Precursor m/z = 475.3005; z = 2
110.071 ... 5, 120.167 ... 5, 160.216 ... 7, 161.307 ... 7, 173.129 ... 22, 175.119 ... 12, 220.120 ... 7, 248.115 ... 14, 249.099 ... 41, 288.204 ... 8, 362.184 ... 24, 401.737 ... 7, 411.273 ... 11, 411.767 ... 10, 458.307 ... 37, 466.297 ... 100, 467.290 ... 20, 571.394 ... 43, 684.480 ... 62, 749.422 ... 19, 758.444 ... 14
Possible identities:
- QHLIGILR - confident
Modified residues: none
Explained intensity: 75%
Bonds covered: 6 of 7
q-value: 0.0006
From protein: Cell wall synthesis protein Wag31 (FEAC_18950, A0A0D8FTG4)
Location: 207-214
Taxon: Ferrimicrobium acidiphilum
Neutral mass: 948.586 Da
Interpreted peaks:
466.30: prec-H2O++
684.48: y6
571.39: y5
249.10: b2-NH3
458.31: y4
362.18: b3-NH3
248.12: b2-H2O
175.12: y1
411.27: y7++
288.20: y2
110.07: Imm-H

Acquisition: The sample comes from Ferrimicrobium acidiphilum DSM 19497. Conditions of this sample: strain: DSM 19497; material: cells. The digestion used trypsin. Fragmentation was carried out by HCD, with Orbitrap Fusion as the instrument.